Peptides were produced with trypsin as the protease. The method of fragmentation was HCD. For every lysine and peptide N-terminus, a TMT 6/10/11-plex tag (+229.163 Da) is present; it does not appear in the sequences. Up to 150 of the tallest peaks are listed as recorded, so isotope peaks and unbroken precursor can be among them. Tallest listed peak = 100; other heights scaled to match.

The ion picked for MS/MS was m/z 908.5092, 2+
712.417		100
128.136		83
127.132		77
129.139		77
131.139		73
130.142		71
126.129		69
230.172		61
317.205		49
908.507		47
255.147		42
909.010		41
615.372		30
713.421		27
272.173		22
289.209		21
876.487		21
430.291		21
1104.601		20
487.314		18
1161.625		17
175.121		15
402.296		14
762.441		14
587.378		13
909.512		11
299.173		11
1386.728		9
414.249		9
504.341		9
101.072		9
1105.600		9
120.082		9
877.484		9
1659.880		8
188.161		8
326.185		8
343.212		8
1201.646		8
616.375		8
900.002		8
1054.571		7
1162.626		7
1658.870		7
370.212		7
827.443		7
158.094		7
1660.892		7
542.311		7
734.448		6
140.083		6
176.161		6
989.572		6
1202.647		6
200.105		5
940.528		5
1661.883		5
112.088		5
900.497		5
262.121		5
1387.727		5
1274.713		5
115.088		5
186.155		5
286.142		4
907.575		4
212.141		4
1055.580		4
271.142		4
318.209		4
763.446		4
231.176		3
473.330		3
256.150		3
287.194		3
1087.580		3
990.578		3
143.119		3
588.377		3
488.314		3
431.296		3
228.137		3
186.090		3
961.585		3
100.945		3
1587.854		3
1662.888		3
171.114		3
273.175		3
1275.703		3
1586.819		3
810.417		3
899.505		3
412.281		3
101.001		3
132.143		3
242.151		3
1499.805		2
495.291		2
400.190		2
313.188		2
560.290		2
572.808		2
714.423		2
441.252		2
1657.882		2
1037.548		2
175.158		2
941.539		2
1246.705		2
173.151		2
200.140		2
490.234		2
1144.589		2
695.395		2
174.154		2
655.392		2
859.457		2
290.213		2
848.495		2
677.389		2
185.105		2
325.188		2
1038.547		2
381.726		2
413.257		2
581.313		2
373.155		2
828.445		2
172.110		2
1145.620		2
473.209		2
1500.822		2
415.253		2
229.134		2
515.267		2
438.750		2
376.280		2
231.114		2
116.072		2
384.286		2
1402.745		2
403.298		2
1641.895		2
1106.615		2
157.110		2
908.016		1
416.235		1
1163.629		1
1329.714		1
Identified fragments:
712.417  y7
128.136  reporter
127.132  reporter
129.139  reporter
131.139  reporter
130.142  reporter
126.129  reporter
230.172  tag ion
317.205  b1
908.507  prec++
255.147  y2-NH3
909.010  prec++ isotope
615.372  b4
713.421  y7 isotope
272.173  y2
289.209  a1
876.487  b6
430.291  b2
1104.601  b8
487.314  b3
1161.625  b9
175.121  y1
402.296  a2
762.441  b5
587.378  a4
909.512  prec++ 2nd isotope
299.173  int(LGQ)
1386.728  y13
414.249  y4
101.072  Q immonium
1105.600  b8 isotope
120.082  F immonium
877.484  b6 isotope
326.185  y3-NH3
343.212  y3
1201.646  y11
616.375  b4 isotope
900.002  prec-NH3++
1054.571  y10
1162.626  b9 isotope
370.212  int(GIQA)
827.443  y8
158.094  y1-NH3
542.311  y5
734.448  a5
989.572  b7
1202.647  y11 isotope
200.105  int(QA)
940.528  y9
112.088  R-NH3 immonium
900.497  prec-NH3++ isotope
262.121  int(FN)
1387.727  y13 isotope
1274.713  b10
286.142  int(LDG)
1055.580  y10 isotope
271.142  int(QAA)
318.209  b1 isotope
763.446  b5 isotope
231.176  tag ion isotope
256.150  y2-NH3 isotope
1087.580  b8-NH3
990.578  b7 isotope
143.119  int(LG-CO)
588.377  a4 isotope
488.314  b3 isotope
431.296  b2 isotope
228.137  int(NL)
186.090  int(GQ)
171.114  int(LG)
273.175  y2 isotope
810.417  y8-NH3
899.505  prec-H2O++
412.281  b2-H2O
132.143  reporter isotope
242.151  int(IQ)
1499.805  y14
400.190  int(NLDG)
313.188  int(IQA)
714.423  y7 2nd isotope
1037.548  y10-NH3
941.539  y9 isotope
1246.705  a10
200.140  int(NL-CO)
490.234  int(FNLD)
1144.589  b9-NH3
695.395  y7-NH3
655.392  y6
859.457  b6-NH3
290.213  a1 isotope
848.495  a6
1038.547  y10-NH3 isotope
828.445  y8 isotope
172.110  int(QA-CO)
415.253  y4 isotope
403.298  a2 isotope
1641.895  b14
157.110  y1-H2O
1163.629  b9 2nd isotope
1329.714  y12
Peptide matches:
* SLGQFNLDGIQAAPR (99%)
PTMs: only the fixed ones | Formula: C77[13C]4H131N22[15N]O24 | Monoisotopic mass: 1814.9842 Da | Precursor error: +10.8 ppm | Bonds covered: 14 of 14 | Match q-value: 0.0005 | Order not fixed by the main ion series: none